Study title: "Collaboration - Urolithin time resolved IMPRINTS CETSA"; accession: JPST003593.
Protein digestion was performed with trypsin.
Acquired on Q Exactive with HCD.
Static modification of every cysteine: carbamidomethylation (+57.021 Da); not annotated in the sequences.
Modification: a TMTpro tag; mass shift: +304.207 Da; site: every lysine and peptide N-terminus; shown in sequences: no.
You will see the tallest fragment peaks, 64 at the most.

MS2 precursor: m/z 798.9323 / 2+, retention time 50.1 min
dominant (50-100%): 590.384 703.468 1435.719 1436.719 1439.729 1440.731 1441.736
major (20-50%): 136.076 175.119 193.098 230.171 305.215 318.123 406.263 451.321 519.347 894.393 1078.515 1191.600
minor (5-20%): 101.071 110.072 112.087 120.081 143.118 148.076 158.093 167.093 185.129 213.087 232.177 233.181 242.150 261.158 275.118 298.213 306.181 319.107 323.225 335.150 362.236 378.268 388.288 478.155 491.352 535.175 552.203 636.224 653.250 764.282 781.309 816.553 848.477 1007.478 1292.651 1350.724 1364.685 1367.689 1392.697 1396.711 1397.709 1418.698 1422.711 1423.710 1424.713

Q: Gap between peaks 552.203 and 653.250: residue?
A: The residue mass of threonine (T) is 101.048, which matches the gap of 101.047.

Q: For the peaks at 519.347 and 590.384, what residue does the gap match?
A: The separation is 71.037, consistent with alanine (A) at residue mass 71.037.

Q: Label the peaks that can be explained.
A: y1 175.119, y2 335.150, y4 552.203, y5 653.250, y6 781.309, y7 894.393, y8 1007.478, y9 1078.515, y10 1191.600, b1 406.263, b2 519.347, b3 590.384, b4 703.468, b5 816.553, y1-17 158.093, y2-17 318.123, y3-17 478.155, y4-17 535.175, y5-17 636.224, y6-17 764.282, a1 378.268, a2 491.352, int(LAL) 298.213, int(TGC) 319.107, imm. Q 101.071, imm. R-17 112.087, intact tag 305.215

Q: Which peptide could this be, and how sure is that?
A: TLALLQTGCCR
P(correct): 99%
Could also be: n/a

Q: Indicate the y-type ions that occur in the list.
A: y1, y2, y4, y5, y6, y7, y8, y9 and y10.

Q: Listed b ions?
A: b1, b2, b3, b4 and b5.